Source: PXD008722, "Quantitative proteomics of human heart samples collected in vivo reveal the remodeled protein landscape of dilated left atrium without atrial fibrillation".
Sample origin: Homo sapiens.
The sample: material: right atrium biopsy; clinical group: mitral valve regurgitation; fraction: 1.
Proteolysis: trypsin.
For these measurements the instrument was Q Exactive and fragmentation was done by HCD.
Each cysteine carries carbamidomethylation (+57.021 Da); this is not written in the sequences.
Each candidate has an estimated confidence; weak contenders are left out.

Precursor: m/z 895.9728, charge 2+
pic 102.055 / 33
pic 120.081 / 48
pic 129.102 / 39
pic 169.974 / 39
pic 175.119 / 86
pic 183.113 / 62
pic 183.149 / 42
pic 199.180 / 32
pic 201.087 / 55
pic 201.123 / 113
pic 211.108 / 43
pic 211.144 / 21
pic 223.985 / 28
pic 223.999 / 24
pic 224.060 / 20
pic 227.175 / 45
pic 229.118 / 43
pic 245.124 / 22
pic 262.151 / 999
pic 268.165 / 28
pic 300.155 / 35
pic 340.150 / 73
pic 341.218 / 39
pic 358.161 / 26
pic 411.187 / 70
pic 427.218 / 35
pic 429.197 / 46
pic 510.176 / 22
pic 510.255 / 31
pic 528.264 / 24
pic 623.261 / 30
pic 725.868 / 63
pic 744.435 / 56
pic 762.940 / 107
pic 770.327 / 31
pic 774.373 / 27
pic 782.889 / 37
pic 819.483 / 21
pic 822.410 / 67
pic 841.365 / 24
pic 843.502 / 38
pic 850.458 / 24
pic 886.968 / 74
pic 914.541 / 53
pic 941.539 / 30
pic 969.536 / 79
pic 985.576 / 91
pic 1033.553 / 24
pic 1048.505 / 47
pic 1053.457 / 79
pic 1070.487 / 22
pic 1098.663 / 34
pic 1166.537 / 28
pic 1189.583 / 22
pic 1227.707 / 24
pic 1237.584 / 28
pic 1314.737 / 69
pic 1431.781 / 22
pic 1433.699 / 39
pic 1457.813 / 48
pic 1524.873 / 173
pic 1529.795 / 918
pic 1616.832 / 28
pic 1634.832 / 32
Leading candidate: ILNPVAIPEGQFIDSR with a sodium ion in place of a proton (+21.982 Da); the site is not settled (40%); another sequence or form (60%)
Ions assigned: {"120.081": "imm F", "175.119": "y1", "183.149": "internal-IP-CO", "199.180": "a2", "201.123": "internal-ID-CO", "211.144": "internal-IP", "227.175": "b2", "229.118": "internal-ID", "245.124": "y2-NH3", "262.151": "y2", "268.165": "internal-PVA", "341.218": "b3", "725.868": "y13++", "774.373": "y14-NH3++", "782.889": "y14++", "822.410": "y7", "886.968": "prec-H2O++", "941.539": "a9", "969.536": "b9", "1053.457": "y9-NH3", "1070.487": "y9", "1166.537": "y10-NH3", "1237.584": "y11-NH3", "1433.699": "y13-NH3", "1529.795": "b14", "1616.832": "b15"}